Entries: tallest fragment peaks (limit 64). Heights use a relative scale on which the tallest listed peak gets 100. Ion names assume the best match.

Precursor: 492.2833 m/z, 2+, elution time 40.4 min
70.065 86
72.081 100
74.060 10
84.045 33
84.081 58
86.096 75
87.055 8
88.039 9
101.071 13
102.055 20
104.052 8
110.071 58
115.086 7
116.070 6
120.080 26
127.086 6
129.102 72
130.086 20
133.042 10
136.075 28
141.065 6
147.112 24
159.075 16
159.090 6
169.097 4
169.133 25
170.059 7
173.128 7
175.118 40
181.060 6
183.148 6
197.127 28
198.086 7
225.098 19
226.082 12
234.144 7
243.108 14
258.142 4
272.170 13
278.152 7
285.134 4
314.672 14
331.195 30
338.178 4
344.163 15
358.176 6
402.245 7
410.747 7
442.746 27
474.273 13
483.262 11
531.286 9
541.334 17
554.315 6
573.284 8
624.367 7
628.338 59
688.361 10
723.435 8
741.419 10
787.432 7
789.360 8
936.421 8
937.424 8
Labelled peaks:
y1 147.112
y2 234.144
y3 331.195
y5 541.334
y6 688.361
y7 787.432
y8^2 442.746
b2 197.127
y1-H2O 129.102
y1-NH3 130.086
y6-CH4SO 624.367
y7-CH4SO 723.435
y8-CH4SO^2 410.747
a2 169.133
internal PVM(ox) 344.163
internal M(ox)PL 358.176
imm(P) 70.065
imm(V) 72.081
imm(K-NH3) 84.081
imm(L/I) 86.096
imm(M) 104.052
Shortlist:
1. VPVM(ox)PLPSK (near certain, 99%)
Theoretical neutral mass: 982.5521 Da
Precursor mass error: -0.1 ppm
Share of listed intensity explained: 52%
Organism: Mytilus edulis
Measured neutral mass: 982.552 Da
Residues whose order the peaks leave open: P5-L6

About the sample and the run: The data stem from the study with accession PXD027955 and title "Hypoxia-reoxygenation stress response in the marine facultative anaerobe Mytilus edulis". Origin (species): Mytilus edulis. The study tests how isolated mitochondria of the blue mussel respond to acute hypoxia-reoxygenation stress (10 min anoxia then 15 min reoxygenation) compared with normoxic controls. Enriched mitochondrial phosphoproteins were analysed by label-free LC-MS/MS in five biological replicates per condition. Recorded for this sample: material: digestive gland mitochondria; extract: phosphoprotein enrichment; treatment: normoxic control. The protease here was trypsin. Source instrument: Q Exactive.